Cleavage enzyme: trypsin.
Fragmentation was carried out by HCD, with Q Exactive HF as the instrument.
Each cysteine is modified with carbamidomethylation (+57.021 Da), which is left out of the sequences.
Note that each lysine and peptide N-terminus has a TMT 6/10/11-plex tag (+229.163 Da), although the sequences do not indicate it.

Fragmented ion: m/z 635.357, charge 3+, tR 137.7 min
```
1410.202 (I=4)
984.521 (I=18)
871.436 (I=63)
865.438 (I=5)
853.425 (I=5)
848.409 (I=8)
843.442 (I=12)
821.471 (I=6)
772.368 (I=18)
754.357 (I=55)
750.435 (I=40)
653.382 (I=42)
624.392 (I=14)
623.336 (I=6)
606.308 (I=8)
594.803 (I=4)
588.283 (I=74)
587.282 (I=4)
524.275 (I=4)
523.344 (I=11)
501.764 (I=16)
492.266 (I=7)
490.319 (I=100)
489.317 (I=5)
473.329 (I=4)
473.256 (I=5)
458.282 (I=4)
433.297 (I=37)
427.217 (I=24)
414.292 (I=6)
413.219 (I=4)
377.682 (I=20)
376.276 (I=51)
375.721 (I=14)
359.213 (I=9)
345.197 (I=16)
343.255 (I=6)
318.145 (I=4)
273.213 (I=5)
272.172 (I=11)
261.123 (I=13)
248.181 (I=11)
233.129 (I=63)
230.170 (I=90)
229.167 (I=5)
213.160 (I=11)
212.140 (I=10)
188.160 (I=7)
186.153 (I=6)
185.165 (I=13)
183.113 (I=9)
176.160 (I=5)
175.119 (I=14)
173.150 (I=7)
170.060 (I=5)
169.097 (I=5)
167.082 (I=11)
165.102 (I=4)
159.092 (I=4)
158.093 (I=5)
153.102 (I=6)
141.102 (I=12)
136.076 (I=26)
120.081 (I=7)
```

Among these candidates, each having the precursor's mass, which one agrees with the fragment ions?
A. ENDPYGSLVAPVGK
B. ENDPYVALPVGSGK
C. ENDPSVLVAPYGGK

C

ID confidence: secure, 99%
Peaks accounted for:
136.076,imm Y
141.102,internal AP-28
169.097,internal AP
185.165,internal VL-28
213.160,internal VL
230.170,cleaved tag
233.129,internal PY-28
261.123,internal PY
318.145,internal PYG
359.213,b1
375.721,y5(2+)
376.276,y1
433.297,y2
473.256,b2
490.319,y3
588.283,b3
653.382,y4
750.435,y5
754.357,b5-18
772.368,b5
821.471,y6
843.442,a6
853.425,b6-18
871.436,b6
984.521,b7